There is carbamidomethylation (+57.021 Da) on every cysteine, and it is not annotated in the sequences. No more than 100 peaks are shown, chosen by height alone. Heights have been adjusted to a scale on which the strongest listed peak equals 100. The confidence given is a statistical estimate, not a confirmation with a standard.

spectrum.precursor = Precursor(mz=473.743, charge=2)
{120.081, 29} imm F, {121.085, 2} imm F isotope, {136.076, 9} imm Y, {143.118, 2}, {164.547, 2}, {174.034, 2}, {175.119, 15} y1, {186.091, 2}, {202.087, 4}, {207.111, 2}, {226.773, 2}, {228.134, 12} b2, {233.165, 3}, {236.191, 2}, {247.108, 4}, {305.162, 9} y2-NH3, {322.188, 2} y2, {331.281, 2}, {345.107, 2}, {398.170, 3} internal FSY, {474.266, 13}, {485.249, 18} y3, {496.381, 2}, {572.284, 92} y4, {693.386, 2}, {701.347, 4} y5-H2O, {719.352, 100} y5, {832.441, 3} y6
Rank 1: NIFSYFR - 70%; else GGLFSYFR - 20%
Measured neutral mass: 945.471 Da

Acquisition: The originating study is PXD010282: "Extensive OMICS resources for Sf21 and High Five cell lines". The study covers Spodoptera frugiperda and Trichoplusia ni. Recorded for this sample: strain: High Five; material: cells; extract: tryptic peptides, high pH reversed-phase prefractionated; method: MaxQuant Andromeda peak list, HCD FTMS. Digestion was done with trypsin. Fragment m/z values are singly charged equivalents where a charge could be assigned, and as recorded otherwise.